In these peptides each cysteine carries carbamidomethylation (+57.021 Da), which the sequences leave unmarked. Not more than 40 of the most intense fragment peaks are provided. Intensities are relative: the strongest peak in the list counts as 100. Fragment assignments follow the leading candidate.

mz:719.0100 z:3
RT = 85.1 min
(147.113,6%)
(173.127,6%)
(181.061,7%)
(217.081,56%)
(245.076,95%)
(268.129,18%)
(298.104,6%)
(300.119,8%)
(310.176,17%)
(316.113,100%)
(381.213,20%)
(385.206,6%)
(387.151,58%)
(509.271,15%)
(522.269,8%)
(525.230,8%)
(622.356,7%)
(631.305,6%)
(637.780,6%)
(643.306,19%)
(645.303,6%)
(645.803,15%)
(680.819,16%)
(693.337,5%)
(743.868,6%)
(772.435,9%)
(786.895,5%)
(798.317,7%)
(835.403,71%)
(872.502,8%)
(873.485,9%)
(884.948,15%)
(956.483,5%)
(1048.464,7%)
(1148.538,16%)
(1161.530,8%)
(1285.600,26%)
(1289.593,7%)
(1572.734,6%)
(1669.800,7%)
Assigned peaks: no assignments
Sequences that fit: unknown
Neutral mass: 2154.008 Da

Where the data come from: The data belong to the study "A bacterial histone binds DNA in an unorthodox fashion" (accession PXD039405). Experimental condition: organism: Bdellovibrio bacteriovorus; material: cells; extract: whole cell extract; method: Q Exactive, HCD, 120 min gradient. The proteins underwent trypsin digestion. Ions fragmented via HCD.